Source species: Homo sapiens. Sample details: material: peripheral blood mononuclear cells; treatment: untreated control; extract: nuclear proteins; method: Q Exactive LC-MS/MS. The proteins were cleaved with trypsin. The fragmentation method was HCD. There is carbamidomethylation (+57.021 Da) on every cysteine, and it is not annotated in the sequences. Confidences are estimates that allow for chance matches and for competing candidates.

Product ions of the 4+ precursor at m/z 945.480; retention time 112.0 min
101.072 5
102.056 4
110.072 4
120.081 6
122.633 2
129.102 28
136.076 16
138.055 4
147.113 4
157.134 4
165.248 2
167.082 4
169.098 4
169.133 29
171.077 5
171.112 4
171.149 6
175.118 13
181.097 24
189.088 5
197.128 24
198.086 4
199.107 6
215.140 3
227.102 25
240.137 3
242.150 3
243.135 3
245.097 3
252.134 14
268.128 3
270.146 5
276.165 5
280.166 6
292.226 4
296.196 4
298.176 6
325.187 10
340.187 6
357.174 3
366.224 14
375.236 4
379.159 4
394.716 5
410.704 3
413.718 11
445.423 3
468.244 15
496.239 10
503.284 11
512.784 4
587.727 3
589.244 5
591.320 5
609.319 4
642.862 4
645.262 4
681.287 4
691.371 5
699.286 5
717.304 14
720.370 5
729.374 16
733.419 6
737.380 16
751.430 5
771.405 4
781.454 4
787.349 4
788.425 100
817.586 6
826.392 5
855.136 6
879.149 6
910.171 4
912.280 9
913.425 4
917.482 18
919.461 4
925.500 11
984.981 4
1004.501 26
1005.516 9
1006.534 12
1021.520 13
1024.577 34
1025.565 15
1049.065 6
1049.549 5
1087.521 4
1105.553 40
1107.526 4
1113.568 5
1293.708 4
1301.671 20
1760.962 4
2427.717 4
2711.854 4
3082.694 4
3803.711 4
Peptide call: SSVKTPEPVVPTAPELQPSTSTDQPVTSEPTSQVTR as its M+1 isotope (confidence 0.75) or SSVKTPEPVVPTAPELQPSTSTDQ[Deamidated]PVTSEPTSQVTR (confidence 0.10)
Protein: Mediator of DNA damage checkpoint protein 1 (MDC1, Q14676)
Location: 1153-1188
Precursor neutral mass: 3777.891 Da (M+1 peak)
Peak labels, assuming the first: 101.072 = Imm-Q, 102.056 = Imm-E, 175.118 = y(1), 243.135 = b(5)-H2O++, 252.134 = internal PTA-H2O, 270.146 = internal PTA, 276.165 = y(2), 280.166 = internal VPT-H2O, 296.196 = internal PVV, 298.176 = internal VPT, 325.187 = internal QPV, 340.187 = internal PEL, 375.236 = y(3), 394.716 = y(7)++, 413.718 = b(8)++, 468.244 = internal PELQ, 496.239 = internal PTAPE, 503.284 = b(5), 512.784 = b(10)++, 589.244 = internal PSTSTD, 691.371 = y(6), 729.374 = b(7), 771.405 = y(7)-NH3, 788.425 = y(7), 917.482 = y(8), 925.500 = b(9), 1004.501 = y(9), 1024.577 = b(10), 1087.521 = y(10)-H2O, 1105.553 = y(10), 1293.708 = b(13), 1301.671 = y(12), 1760.962 = b(17)